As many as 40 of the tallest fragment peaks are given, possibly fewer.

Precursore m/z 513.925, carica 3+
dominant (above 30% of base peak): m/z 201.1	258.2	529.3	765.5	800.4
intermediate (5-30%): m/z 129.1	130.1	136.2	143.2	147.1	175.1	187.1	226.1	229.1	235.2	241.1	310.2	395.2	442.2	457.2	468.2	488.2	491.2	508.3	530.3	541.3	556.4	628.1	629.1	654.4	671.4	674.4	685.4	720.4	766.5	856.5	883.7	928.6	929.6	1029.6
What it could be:
#1 QRDEQAQLGQNPR, 0.50
#2 WVPQMGDHTEVLK, 0.05
Different peptides fit this precursor.
Fragment matches (top candidate): y1 = 175.1, y8 = 883.7, y8++ = 442.2, b2++ = 143.2, b3++ = 201.1, b4 = 529.3, b7 = 856.5, b12-H2O++ = 674.4, parent-H2O+++ = 508.3, b4 isotope = 530.3

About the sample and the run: Species: Homo sapiens. Protein cleavage by trypsin. Which instrument and fragmentation? Orbitrap Eclipse and HCD. Fragment tolerance: 0.5 m/z.